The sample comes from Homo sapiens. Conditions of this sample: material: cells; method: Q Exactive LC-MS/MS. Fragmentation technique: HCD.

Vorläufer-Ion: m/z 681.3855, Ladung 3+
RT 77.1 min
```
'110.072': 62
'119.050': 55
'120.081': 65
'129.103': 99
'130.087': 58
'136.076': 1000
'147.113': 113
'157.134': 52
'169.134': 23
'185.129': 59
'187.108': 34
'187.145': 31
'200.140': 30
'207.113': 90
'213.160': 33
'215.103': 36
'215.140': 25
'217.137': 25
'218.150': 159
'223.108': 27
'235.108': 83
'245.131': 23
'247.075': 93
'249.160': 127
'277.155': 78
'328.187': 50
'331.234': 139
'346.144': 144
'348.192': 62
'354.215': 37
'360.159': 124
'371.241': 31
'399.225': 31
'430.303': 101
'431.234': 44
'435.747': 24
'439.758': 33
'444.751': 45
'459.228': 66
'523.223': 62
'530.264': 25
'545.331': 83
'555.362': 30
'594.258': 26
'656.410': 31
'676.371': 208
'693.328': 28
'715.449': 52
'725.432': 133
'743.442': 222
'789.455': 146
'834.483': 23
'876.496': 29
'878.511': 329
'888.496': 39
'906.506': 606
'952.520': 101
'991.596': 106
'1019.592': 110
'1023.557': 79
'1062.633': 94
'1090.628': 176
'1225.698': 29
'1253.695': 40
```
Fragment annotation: y1 = 147.113, y2 = 218.150, y3 = 331.234, y4 = 430.303, y5 = 545.331, y6 = 676.371, y7 = 789.455, y8 = 952.520, y9 = 1023.557, b2 = 215.140, b3 = 371.241, b5 = 555.362, b6 = 656.410, b7 = 743.442, b8 = 906.506, b9 = 1019.592, b10 = 1090.628, b11 = 1253.695, y1-H2O = 129.103, y1-NH3 = 130.087, y2-H2O = 200.140, b3-NH3 = 354.215, b7-H2O = 725.432, b8-H2O = 888.496, b8-H2O++ = 444.751, a2 = 187.145, a7 = 715.449, a8 = 878.511, a9 = 991.596, a10 = 1062.633, a11 = 1225.698, internal LA-CO = 157.134, internal LA = 185.129, internal DV-CO = 187.108, internal AY-CO = 207.113, internal VL = 213.160, internal DV = 215.103, internal LM-CO = 217.137, internal AY = 235.108, internal LM = 245.131, internal MD = 247.075, internal YI-CO = 249.160, internal YI = 277.155, internal DVL = 328.187, internal MDV = 346.144, internal YIA = 348.192, internal LMD = 360.159, internal DVLA = 399.225, internal LMDV = 459.228, internal YLMD = 523.223, Imm-Y = 136.076
Top candidate: TLRLATSYIAYLMDVLAK
Reliability: 99%
Next best: none in contention
Elemental formula: C94H156N22O26S; Precursor neutral mass: 2041.135 Da; Order not fixed by the main ion series: T1-L2, L4-A5